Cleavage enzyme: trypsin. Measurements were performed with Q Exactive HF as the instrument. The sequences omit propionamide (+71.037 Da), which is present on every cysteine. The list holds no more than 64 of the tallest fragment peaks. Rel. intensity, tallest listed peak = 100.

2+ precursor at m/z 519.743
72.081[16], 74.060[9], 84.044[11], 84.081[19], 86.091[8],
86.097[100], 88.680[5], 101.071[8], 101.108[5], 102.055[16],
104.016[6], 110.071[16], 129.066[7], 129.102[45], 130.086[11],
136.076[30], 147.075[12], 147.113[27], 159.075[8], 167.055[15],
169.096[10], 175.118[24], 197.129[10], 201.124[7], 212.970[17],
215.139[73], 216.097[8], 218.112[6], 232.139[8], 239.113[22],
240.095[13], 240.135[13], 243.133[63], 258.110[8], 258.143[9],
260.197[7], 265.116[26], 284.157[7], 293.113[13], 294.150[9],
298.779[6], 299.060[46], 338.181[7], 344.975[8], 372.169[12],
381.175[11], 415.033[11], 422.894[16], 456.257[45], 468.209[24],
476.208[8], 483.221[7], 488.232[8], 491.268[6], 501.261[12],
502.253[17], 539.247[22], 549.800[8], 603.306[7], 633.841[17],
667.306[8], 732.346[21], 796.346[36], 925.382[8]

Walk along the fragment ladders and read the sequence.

Converting the precursor at m/z 519.743 (2+) to neutral mass gives 1037.471 Da.

y series read C-terminus first; origin at water plus a proton (19.018):
y1 147.113: +128.095 = K
y2 294.150: +147.037 = M(+15.99)
y3 381.175: +87.025 = S
y4 468.209: +87.034 = S
y5 539.247: +71.038 = A
y6 667.306: +128.059 = Q
y7 796.346: +129.040 = E
y8 925.382: +129.036 = E
Remainder from the last y ion to MH+: 113.10 = L/I

The match is the peptide LEEQASSM[Oxidation]K. Its calculated mass is 1037.470 Da. Caveat: nothing in these steps tells L from I.

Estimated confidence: secure, 99%
Labelled peaks: 147.11 -> y1 | 294.15 -> y2 | 381.18 -> y3 | 468.21 -> y4 | 539.25 -> y5 | 667.31 -> y6 | 796.35 -> y7 | 925.38 -> y8 | 243.13 -> b2 | 129.10 -> y1-18 | 130.09 -> y1-17 | 603.31 -> y6-64 | 732.35 -> y7-64 | 215.14 -> a2 | 84.04 -> imm. E-18 | 84.08 -> imm. K-17 | 86.10 -> imm. L/I | 101.07 -> imm. Q | 101.11 -> imm. K | 102.06 -> imm. E